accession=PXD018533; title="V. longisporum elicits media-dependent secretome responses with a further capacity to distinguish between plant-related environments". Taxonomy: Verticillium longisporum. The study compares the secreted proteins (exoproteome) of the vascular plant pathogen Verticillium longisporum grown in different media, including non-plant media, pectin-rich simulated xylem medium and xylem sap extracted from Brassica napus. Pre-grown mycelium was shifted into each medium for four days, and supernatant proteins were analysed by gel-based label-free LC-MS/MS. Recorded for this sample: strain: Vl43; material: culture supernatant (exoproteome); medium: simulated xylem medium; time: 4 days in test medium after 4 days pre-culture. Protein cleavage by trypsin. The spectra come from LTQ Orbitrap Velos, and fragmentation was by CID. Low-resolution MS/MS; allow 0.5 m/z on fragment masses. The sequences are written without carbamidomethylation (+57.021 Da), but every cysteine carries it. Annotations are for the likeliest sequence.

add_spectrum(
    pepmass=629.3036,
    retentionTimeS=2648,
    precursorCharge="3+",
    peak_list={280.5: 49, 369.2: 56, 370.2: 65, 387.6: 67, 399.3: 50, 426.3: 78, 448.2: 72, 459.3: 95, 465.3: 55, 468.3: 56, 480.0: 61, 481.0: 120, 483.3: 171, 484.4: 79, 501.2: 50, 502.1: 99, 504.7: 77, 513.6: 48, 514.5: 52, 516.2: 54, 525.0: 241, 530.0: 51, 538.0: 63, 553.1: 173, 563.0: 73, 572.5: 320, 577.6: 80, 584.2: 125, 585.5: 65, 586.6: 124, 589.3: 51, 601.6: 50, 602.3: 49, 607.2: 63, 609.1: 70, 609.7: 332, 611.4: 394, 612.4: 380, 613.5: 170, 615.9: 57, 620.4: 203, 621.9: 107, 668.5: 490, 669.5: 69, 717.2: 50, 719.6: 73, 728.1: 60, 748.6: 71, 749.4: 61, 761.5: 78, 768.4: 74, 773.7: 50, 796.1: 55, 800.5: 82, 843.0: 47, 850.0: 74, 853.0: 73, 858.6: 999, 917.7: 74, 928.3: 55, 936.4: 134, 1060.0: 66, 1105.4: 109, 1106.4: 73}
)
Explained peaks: [(448.2, "y4"), (502.1, "b5"), (553.1, "b11++"), (609.7, "b12++"), (611.4, "y5"), (668.5, "y6"), (669.5, "y6 iso1"), (858.6, "y16++"), (1105.4, "b11"), (1106.4, "b11 iso1")]
Top hit: AVPAYTTSAGWLGYGEDK, fairly high, 90%
Molecular formula: C86H124N20O28; Calculated monoisotopic mass: 1884.8894 Da; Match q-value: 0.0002; Precursor neutral mass: 1884.889 Da; Residues whose order the peaks leave open: A1-V2, P3-Y5, T6-W11, G15-K18